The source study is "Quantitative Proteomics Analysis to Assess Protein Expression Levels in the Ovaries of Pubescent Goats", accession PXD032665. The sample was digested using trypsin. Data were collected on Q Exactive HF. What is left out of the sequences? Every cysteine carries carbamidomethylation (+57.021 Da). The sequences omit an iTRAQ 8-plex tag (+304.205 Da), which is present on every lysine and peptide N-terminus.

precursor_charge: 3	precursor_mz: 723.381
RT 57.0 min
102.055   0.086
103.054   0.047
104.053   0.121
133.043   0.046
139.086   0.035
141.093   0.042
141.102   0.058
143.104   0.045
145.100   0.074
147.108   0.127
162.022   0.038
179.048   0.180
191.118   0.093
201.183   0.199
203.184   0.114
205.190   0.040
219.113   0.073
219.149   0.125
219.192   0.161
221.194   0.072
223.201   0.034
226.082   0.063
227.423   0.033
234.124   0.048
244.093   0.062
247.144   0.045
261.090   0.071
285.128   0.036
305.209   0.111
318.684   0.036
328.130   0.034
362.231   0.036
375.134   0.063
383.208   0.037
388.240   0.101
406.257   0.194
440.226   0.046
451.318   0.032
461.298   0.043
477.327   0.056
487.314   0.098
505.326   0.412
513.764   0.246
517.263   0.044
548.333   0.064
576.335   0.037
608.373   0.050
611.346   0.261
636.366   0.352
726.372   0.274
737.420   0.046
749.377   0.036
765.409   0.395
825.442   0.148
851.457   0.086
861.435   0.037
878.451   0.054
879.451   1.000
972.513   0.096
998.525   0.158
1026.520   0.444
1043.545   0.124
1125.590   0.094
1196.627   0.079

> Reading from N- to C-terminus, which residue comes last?
Cysteine, written C.

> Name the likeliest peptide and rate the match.
TVMENFVAFVDKC (99%)

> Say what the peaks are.
179.048,y(1)
611.346,y(2)
726.372,y(3)
825.442,y(4)
972.513,y(5)
1043.545,y(6)
406.257,b(1)
505.326,b(2)
636.366,b(3)
765.409,b(4)
879.451,b(5)
1026.520,b(6)
1125.590,b(7)
1196.627,b(8)
513.764,y(6)-17^2+
487.314,b(2)-18
861.435,b(5)-18
477.327,a(2)
608.373,a(3)
851.457,a(5)
998.525,a(6)
191.118,int AF-28
219.113,int AF
219.149,int FV-28
226.082,int EN-18
244.093,int EN
247.144,int FV
261.090,int ME
375.134,int MEN
548.333,int DK
102.055,immonium E
104.053,immonium M
133.043,immonium C(cam)
305.209,whole tag

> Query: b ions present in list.
b1, b2, b3, b4, b5, b6, b7 and b8.

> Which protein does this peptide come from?
Albumin (ALB, P02769, Bos taurus), residues 569 to 581 (shared; other genes: 3).

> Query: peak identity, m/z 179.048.
The annotation at m/z 179.048 is y(1), which stands for the last residue (C), charge 1+.